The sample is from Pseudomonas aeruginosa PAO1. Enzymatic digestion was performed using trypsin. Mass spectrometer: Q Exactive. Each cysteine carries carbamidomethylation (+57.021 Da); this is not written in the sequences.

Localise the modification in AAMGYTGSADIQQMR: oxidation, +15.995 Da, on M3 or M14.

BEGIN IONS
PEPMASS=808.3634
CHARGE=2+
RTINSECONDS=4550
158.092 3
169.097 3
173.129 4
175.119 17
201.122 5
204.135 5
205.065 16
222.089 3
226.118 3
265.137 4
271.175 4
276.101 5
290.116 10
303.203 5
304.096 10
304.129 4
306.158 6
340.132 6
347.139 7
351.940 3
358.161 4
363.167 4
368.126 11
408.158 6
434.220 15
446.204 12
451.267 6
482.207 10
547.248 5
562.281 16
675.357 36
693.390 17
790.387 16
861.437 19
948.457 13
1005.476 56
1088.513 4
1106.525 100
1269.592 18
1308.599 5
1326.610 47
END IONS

On the basis of y9 at 1005.476, y10 at 1106.525 and y12 at 1326.610, the site that fits is M3, not M14. The modified residue is M3: AAM[Oxidation]GYTGSADIQQMR.

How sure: 99%
Annotation: 158.09 -> y1-17, 175.12 -> y1, 205.07 -> int(M[Oxidation]G), 226.12 -> b3-64, 276.10 -> int(AM[Oxidation]G), 290.12 -> b3, 306.16 -> y2, 347.14 -> b4, 368.13 -> int(M[Oxidation]GY), 434.22 -> y3, 446.20 -> b5-64, 547.25 -> b6-64, 562.28 -> y4, 675.36 -> y5, 790.39 -> y6, 861.44 -> y7, 948.46 -> y8, 1005.48 -> y9, 1088.51 -> y10-18, 1106.53 -> y10, 1269.59 -> y11, 1308.60 -> y12-18, 1326.61 -> y12